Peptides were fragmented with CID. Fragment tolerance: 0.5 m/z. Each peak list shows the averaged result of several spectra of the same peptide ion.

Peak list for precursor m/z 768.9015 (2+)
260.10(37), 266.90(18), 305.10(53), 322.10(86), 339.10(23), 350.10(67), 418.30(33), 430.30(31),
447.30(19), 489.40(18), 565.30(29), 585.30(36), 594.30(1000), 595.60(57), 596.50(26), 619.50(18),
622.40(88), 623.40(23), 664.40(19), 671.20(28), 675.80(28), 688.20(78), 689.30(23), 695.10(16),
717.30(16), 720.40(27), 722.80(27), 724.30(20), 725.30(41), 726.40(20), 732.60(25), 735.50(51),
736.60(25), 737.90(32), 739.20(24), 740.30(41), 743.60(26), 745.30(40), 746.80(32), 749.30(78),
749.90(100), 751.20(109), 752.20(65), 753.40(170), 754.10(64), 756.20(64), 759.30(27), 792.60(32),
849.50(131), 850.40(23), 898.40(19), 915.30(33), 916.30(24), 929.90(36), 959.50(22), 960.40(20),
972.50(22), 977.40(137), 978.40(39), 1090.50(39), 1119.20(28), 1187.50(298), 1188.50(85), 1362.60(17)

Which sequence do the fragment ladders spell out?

Taking the precursor at m/z 768.9015 with its charge of 2+, we get a neutral mass of 1535.788 Da.

y-ion ladder, read starting at the C-terminus, from H2O plus a proton (19.018):
y 418.30: +399.28 = a gap, not read here
y 565.30: +147.00 = F
y 622.40: +57.10 = G
y 735.50: +113.10 = L/I
y 849.50: +114.00 = a mass that would fit N, or G + G
y 977.40: +127.90 = K/Q
y 1090.50: +113.10 = L/I
y 1187.50: +97.00 = P
Taking the last y ion from MH+ leaves 349.30 = a gap that may be W + Y (this step gives no order)

We read the b series from the N-terminus, starting from a proton (1.007):
b2 350.10: +349.09 = a gap that may be W + Y (this step gives no order)
b 688.20: +338.10 = a gap, not read here
b 745.30: +57.10 = G
b 915.30: +170.00 = a gap that may be A + V, or G + L/I (this step gives no order)
b 972.50: +57.20 = G
b 1362.60: +390.10 = a gap, not read here
Difference between MH+ less water and the last b ion: 156.19 = R

Joining the ladders at b 745.30 and y 735.50: 57.00 = G
Joining the ladders at b 1362.60 and y 418.30: 243.10 = a gap that may be D + K/Q, or E + N, or G + W, or R + S (this step gives no order)

Combined: <349.09>PL(K/Q)GGLGF<243.10>R. These steps give only the mass of each gap. I and L are not distinguished.

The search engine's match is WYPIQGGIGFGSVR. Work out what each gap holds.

349.09: WY, 349.143 by calculation
243.10: GSV, 243.122 by calculation
Its calculated mass is 1535.788 Da, and the precursor gives 1535.788.

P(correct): 99%
Explained peaks: 418.30 is y4, 565.30 is y5, 622.40 is y6, 735.50 is y7, 849.50 is y9, 977.40 is y10, 1090.50 is y11, 1187.50 is y12, 594.30 is y12^2, 675.80 is y13^2, 350.10 is b2, 688.20 is b5, 745.30 is b6, 915.30 is b8, 972.50 is b9, 1362.60 is b13, 959.50 is y10-18, 671.20 is b5-17, 898.40 is b8-17, 322.10 is a2, 623.40 is y6 M+1, 689.30 is b5 M+1, 736.60 is y7 M+1, 850.40 is y9 M+1, 916.30 is b8 M+1, 978.40 is y10 M+1, 1188.50 is y12 M+1